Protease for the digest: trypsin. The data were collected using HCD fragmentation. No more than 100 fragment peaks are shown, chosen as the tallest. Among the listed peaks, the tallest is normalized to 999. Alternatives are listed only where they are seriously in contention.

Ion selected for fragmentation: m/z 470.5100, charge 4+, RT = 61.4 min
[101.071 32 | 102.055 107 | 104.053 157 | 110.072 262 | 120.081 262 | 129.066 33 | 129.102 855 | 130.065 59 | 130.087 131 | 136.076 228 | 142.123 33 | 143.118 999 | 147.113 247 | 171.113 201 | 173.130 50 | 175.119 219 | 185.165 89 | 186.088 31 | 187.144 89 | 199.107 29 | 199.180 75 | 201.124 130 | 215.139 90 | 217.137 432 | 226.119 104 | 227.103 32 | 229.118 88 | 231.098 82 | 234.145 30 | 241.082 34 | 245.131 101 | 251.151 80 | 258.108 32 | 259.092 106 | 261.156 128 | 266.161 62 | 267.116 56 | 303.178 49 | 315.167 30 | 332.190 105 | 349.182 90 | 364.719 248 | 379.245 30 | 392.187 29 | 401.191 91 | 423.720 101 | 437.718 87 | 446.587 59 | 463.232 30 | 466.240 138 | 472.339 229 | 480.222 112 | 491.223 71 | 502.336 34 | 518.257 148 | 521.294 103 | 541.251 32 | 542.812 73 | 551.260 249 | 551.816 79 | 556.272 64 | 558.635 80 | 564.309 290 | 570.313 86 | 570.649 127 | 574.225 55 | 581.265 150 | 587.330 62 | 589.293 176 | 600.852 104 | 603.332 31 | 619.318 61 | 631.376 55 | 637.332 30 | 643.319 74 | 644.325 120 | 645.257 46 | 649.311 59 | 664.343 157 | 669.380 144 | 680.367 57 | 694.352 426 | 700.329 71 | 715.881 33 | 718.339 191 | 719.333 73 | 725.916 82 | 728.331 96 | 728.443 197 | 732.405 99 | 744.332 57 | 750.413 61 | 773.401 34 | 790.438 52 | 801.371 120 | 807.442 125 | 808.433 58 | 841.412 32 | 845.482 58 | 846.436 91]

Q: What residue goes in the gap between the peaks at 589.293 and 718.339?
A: The gap amounts to 129.046; the matching residue is glutamate (E) at residue mass 129.043.

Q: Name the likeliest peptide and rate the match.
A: AVEELHKLLKEAGEANK
Assignment confidence: fairly confident, 90%
Next best: nothing close

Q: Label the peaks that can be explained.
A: 147.11 = y1, 261.16 = y2, 332.19 = y3, 518.26 = y5, 589.29 = y6, 718.34 = y7, 846.44 = y8, 423.72 = y8^2, 600.85 = y11^2, 669.38 = y12^2, 446.59 = y12^3, 725.92 = y13^2, 790.44 = y14^2, 570.31 = y15^3, 603.33 = y16^3, 171.11 = b2, 807.44 = b7, 129.10 = y1-18, 130.09 = y1-17, 315.17 = y3-17, 700.33 = y7-18, 143.12 = a2, 258.11 = int. EAG, 379.25 = int. LHK, 102.06 = Imm-E, 110.07 = Imm-H, 570.65 = y15^3 13C

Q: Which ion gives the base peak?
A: The peak at m/z 143.118 belongs to a2, i.e. the first 2 residues (AV), charge 1+, minus CO.

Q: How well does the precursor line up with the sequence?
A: The calculated m/z is 470.5125, so the error is -5.4 ppm.

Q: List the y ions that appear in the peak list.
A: y1, y2, y3, y5, y6, y7, y8, y11, y12, y13, y14, y15 and y16.